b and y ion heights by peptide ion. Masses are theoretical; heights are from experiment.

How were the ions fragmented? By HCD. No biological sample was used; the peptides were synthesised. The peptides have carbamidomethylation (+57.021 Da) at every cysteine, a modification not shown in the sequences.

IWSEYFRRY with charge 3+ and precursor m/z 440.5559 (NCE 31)
182.08	60 y1
300.17	30 b2
338.18	40 y2
402.71	70 y5++
467.23	20 y6++
510.75	800 y7++
603.79	1000 y8++

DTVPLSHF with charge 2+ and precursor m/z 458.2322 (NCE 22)
166.09	40 y1
217.08	180 b2
300.66	210 y5++
303.15	30 y2
316.15	50 b3
350.19	100 y6++
390.18	30 y3
503.26	20 y4
600.31	1000 y5
699.38	100 y6

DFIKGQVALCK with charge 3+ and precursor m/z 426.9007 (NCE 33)
147.11	1000 y1
263.10	100 b2
307.14	240 y2
420.23	150 y3
452.26	230 y8++
491.26	190 y4
508.80	90 y9++
582.33	30 y10++
590.33	80 y5
689.36	90 b6
775.41	200 y7
903.51	30 y8